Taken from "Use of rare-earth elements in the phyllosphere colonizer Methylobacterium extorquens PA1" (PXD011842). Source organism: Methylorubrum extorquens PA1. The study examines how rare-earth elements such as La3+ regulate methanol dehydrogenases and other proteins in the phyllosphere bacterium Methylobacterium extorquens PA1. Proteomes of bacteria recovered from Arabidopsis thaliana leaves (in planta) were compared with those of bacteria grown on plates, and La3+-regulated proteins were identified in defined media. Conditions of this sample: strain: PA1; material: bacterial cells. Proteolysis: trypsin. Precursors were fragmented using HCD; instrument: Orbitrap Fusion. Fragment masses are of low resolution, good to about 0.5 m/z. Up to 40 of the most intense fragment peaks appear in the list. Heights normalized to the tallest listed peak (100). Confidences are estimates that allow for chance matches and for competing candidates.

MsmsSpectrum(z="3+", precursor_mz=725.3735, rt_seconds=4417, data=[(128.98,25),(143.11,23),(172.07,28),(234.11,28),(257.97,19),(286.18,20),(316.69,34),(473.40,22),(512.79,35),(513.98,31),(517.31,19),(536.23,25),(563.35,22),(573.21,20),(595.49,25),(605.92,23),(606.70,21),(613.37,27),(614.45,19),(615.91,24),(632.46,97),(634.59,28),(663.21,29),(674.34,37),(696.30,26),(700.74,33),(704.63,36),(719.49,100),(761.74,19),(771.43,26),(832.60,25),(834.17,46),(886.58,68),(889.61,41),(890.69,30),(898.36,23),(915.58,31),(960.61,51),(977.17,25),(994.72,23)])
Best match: ERDLSVADLGSAAGISPGMISK
Posterior probability: 99%
Modified residues: none
Theoretical neutral mass: 2173.1049 Da
Intensity explained: 47%
Protein's organism: Methylorubrum extorquens
Stretches of unproven order: E1-R2, D3-L4, S5-A7, L9-A12, P17-I20, S21-K22
Peaks accounted for:
- 719.49: y(7)+
- 632.46: y(6)+
- 886.58: b(8)+
- 960.61: y(10)+
- 889.61: y(9)+
- 316.69: y(6)++
- 890.69: y(9)+ isotope
- 234.11: y(2)+
- 634.59: b(13)-H2O++
- 771.43: b(7)+
- 832.60: y(8)+
- 563.35: b(11)-H2O++
- 286.18: b(2)+
- 257.97: b(4)++
- 517.31: y(5)-H2O+